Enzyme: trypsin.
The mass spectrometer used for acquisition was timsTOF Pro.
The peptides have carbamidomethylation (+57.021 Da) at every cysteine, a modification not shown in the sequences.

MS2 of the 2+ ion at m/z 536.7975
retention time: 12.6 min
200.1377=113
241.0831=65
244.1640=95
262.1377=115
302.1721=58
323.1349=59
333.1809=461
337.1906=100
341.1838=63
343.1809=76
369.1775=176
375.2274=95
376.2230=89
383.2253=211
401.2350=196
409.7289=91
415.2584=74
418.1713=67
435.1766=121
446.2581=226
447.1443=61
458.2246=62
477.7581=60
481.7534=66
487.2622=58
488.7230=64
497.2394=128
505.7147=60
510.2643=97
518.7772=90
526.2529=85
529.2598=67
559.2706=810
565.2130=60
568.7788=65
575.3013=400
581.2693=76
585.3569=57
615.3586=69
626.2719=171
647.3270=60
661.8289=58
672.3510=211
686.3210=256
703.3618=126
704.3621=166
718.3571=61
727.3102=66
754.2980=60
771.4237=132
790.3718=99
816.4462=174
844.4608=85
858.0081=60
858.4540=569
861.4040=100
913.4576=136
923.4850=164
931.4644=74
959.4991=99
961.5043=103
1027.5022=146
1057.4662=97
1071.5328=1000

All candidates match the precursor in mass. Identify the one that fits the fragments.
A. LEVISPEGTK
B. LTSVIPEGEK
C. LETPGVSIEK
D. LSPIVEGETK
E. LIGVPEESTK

The answer is B. The b and y ions that match come to 1 for A, 8 for B, 1 for C, 1 for D and 1 for E.

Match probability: 0.99
Ion assignments: 302.17 b(3), 333.18 y(3), 383.23 b(4)-H2O, 401.24 b(4), 559.27 y(5), 672.35 y(6), 771.42 y(7), 858.45 y(8), 959.50 y(9)